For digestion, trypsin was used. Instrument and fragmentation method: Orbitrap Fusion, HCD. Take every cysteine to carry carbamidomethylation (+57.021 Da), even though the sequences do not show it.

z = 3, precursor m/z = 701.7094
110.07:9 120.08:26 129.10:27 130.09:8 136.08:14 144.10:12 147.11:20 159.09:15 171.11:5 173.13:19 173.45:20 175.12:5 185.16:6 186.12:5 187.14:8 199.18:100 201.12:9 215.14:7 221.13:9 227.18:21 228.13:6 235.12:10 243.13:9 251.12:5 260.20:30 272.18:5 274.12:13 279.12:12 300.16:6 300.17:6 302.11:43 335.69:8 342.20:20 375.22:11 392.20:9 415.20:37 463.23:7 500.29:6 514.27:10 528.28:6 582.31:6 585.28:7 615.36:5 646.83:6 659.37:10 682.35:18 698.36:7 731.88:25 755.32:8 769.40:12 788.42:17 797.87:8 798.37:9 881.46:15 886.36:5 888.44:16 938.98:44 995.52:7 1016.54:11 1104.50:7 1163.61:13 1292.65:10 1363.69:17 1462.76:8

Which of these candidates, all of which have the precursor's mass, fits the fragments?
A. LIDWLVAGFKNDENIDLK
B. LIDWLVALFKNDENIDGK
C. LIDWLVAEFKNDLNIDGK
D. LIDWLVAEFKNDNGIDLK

The answer is D. The b and y ions that match come to 16 for A, 14 for B, 19 for C and 21 for D.

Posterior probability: 99%
Labelled peaks: Imm-F at 120.08, y1-18 at 129.10, y1-17 at 130.09, y1 at 147.11, Imm-W at 159.09, int VA at 171.11, a2 at 199.18, b2 at 227.18, y2 at 260.20, int WL-28 at 272.18, int DW-28 at 274.12, int VAE at 300.16, int WL at 300.17, int DW at 302.11, b3 at 342.20, y3 at 375.22, int IDW at 415.20, a4 at 500.29, int DWLV at 514.27, b4 at 528.28, y10^2 at 582.31, y11^2 at 646.83, y6 at 659.37, y12^2 at 682.35, y13^2 at 731.88, y14^2 at 788.42, y15^2 at 881.46, y8 at 888.44, y16^2 at 938.98, y17^2 at 995.52, y9 at 1016.54, y10 at 1163.61, y11 at 1292.65, y12 at 1363.69, y13 at 1462.76